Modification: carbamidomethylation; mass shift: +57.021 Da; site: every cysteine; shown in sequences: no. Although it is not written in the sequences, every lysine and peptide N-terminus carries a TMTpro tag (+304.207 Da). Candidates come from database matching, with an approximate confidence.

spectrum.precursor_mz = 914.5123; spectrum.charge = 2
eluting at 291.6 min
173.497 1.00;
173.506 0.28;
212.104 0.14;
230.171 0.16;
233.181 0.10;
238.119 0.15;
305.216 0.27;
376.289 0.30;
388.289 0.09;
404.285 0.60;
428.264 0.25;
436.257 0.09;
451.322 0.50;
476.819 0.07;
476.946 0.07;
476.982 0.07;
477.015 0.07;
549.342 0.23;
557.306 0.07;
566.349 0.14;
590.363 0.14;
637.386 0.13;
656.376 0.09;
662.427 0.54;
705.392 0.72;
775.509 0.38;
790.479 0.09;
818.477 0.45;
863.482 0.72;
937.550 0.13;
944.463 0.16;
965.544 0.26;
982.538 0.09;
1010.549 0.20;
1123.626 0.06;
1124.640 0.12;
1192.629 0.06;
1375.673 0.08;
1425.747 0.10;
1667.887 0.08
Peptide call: VWDLFPEADK
Estimated confidence: 99%
Lower-ranked matches: -
Chemical formula: C74[13C]14H132N14[15N]4O23 | Calculated mass: 1827.0064 Da | Error: +2.0 ppm | Matched intensity: 51% | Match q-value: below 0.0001 | From protein: Eukaryotic translation initiation factor 3 subunit C (Eif3c, Q8R1B4) | Position in protein: 763-772 | Neutral mass: 1827.010 Da
Ions assigned: 863.482 = y5, 705.392 = b3, 404.285 = b1, 451.322 = y1, 818.477 = b4, 376.289 = a1, 305.216 = whole tag, 965.544 = b5, 1010.549 = y6, 566.349 = y2, 590.363 = b2, 937.550 = a5, 637.386 = y3, 790.479 = a4, 1123.626 = y7

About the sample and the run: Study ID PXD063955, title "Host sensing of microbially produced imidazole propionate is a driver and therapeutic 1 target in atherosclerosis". The sample derives from Mus musculus. The digestion used trypsin. Instrument: Orbitrap Fusion; fragmentation: HCD.